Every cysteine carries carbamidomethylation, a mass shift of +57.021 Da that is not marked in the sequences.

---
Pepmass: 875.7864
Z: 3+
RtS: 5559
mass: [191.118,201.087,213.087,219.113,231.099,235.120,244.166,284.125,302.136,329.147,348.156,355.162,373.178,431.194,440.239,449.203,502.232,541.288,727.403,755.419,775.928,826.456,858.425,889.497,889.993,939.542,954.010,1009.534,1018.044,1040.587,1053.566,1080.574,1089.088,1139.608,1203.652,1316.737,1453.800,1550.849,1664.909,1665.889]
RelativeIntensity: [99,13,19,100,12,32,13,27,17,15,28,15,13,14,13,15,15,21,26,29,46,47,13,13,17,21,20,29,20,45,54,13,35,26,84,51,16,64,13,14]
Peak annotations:
440.239: y4
541.288: y5
755.419: y7
826.456: y8
939.542: y9
1040.587: y10
1203.652: y11
1316.737: y12
1453.800: y13
727.403: y13²⁺
1550.849: y14
775.928: y14²⁺
1664.909: y15
889.497: y16²⁺
954.010: y17²⁺
1018.044: y18²⁺
1053.566: y19²⁺
1089.088: y20²⁺
1139.608: y21²⁺
219.113: b2
348.156: b3
449.203: b4
1009.534: y18-NH3²⁺
1080.574: y20-NH3²⁺
431.194: b4-H2O
502.232: b5-H2O
191.118: a2
201.087: int AE
213.087: int ET-H2O
231.099: int ET
235.120: int PH
284.125: int AET-H2O
302.136: int AET
329.147: int AQE
889.993: y16²⁺+i
Sequences that fit: {"FAETAAQELNPHLYTIATLTGHAR": "99%"}
PTMs: none
Precursor error: +1.0 ppm
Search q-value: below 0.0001
Protein: Cytosol aminopeptidase domain-containing protein (101742623, A0A8R1WH99)
Species: Bombyx mori
Order taken from the database: F1-A2, T18-L19, G21-R24

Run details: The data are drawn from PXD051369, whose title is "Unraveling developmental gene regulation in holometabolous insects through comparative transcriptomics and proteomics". The sample under study is from Bombyx mori. Recorded for this sample: material: whole animal; time: pupa, day 3 post-pupation; stage: pupa. Protease for the digest: trypsin. Instrument: Orbitrap Exploris 480, HCD.